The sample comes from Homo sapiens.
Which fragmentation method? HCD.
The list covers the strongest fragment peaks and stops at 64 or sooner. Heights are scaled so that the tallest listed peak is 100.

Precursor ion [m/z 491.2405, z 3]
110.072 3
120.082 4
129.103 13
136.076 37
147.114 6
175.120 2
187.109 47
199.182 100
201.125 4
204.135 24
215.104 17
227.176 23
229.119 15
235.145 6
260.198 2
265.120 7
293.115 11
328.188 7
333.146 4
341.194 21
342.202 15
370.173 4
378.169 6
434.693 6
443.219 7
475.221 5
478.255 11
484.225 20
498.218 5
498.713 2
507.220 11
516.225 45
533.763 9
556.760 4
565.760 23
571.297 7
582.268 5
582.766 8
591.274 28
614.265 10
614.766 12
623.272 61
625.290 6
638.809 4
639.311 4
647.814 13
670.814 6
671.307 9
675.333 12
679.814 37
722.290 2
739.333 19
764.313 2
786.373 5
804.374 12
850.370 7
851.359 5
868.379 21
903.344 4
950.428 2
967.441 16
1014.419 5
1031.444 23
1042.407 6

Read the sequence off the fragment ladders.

For the precursor at m/z 491.2405 in charge state 3+, the neutral mass is 1470.700 Da.

y series read C-terminus first; origin at water plus a proton (19.018):
y1 147.114: +128.096 = K
y2 204.135: +57.021 = G
y3 341.194: +137.059 = H
y4 478.255: +137.061 = H
y5 625.290: +147.035 = M(+15.99)
y6 739.333: +114.043 = N
y7 868.379: +129.046 = E
y8 1031.444: +163.065 = Y
End of the y ladder to MH+: 440.26 = a stretch that the mass alone does not identify

b series, reading in from the N-terminus, initial value a proton (1.007):
b2 227.176: +226.169 = possibly L/I + L/I
b3 342.202: +115.026 = D

Across the two ladders, b 342.202 to the complement of y 1031.444: 99.07 = V

Partial sequence: [226.169]DVYENM[+15.9949]HHGK.

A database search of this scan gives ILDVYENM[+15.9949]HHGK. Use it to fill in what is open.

Gap 226.169 -> IL (226.168)
Its calculated mass is 1470.693 Da, and the precursor gives 1470.700.

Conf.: very strong
Assignments: {"199.182": "a2", "623.272": "y10 2+", "187.109": "y2-NH3", "516.225": "y8 2+", "136.076": "Y immonium", "679.814": "y11 2+", "591.274": "y10-CH4SO 2+", "204.135": "y2", "1031.444": "y8", "227.176": "b2", "565.760": "y9 2+", "868.379": "y7", "341.194": "y3", "484.225": "y8-CH4SO 2+", "739.333": "y6", "215.104": "int DV", "967.441": "y8-CH4SO", "342.202": "b3", "229.119": "int LD", "647.814": "y11-CH4SO 2+", "129.103": "y1-H2O", "804.374": "y7-CH4SO", "675.333": "y6-CH4SO", "614.766": "y10-NH3 2+", "507.220": "y8-H2O 2+", "478.255": "y4", "293.115": "int YE", "614.265": "y10-H2O 2+", "533.763": "y9-CH4SO 2+", "671.307": "y11-NH3 2+", "265.120": "int YE-CO", "328.188": "int LDV", "850.370": "y7-H2O", "378.169": "int DVY", "147.114": "y1", "670.814": "y11-H2O 2+", "625.290": "y5", "434.693": "y7 2+", "1014.419": "y8-NH3", "851.359": "y7-NH3", "556.760": "y9-H2O 2+", "201.125": "int LD-CO", "370.173": "y6 2+", "110.072": "H immonium"}